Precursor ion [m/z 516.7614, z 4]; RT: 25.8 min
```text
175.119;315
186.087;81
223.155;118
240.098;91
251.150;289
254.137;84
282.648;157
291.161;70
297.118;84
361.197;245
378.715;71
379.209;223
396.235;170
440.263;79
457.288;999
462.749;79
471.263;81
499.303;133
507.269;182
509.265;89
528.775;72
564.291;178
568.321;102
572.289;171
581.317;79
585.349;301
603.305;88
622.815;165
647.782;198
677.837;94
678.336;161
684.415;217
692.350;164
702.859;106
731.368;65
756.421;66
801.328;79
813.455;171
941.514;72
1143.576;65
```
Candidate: HLQQGQQTSDQEVQPGKR (99%)
Mods: none | Share of listed intensity explained: 78% | Bond coverage: 14 of 17 | Protein match: Transcription factor Sp4 (SP4, Q02446) | Residues: 602-619
Peak identities: 175.119 y(1); 186.087 int. QG; 223.155 a(2); 251.150 b(2); 254.137 b(4)²⁺; 282.648 b(5)²⁺; 361.197 b(3)-H2O; 379.209 b(3); 440.263 y(4)-NH3; 457.288 y(4); 462.749 y(8)-NH3²⁺; 471.263 y(8)²⁺; 507.269 b(4); 528.775 y(9)²⁺; 564.291 b(5); 568.321 y(5)-NH3; 572.289 y(10)²⁺; 585.349 y(5); 622.815 y(11)²⁺; 677.837 y(12)-H2O²⁺; 678.336 y(12)-NH3²⁺; 684.415 y(6); 692.350 b(6); 813.455 y(7); 941.514 y(8); 1143.576 y(10)

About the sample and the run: Sample from Homo sapiens. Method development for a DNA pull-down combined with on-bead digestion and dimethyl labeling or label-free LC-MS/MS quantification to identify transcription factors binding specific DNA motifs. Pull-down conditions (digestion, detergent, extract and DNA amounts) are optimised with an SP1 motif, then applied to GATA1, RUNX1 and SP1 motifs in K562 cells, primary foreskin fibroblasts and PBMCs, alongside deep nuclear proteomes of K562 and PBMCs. Experimental condition: material: peripheral blood mononuclear cell nuclear extract; treatment: none (nuclear proteome); extract: nuclear extract, FASP digest; method: label-free, SAX fractionation; fraction: SAX pH 11. Fragmentation: HCD.